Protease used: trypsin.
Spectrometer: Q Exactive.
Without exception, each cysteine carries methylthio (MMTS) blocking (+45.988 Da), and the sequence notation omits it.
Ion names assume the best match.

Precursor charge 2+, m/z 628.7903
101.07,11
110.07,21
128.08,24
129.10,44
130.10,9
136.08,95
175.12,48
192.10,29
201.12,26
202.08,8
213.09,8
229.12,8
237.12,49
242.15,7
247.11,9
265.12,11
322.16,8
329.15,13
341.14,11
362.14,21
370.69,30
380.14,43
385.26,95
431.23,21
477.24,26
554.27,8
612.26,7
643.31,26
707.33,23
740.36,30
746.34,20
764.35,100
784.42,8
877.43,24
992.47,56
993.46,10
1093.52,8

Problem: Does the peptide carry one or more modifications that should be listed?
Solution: No, there is none to report.

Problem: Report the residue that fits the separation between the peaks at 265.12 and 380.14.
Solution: Gap of 115.02 observed, consistent with residue mass 115.03 for aspartate (D).

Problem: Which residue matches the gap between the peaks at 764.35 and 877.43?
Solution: With a residue mass of 113.08, leucine or isoleucine (L/I) matches the gap of 113.08.

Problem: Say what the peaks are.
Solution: {"immonium Y": 136.08, "y1": 175.12, "int(DI-CO)": 201.12, "int(SN)": 202.08, "int(DI)": 229.12, "a2": 237.12, "b2-H2O": 247.11, "b2": 265.12, "b3-H2O": 362.14, "b3": 380.14, "y4": 477.24, "y6": 707.33, "y7-H2O": 746.34, "y7": 764.35, "y8": 877.43, "y9": 992.47, "y10": 1093.52}

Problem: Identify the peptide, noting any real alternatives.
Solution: YTDIGTETSNR
Match probability: 99%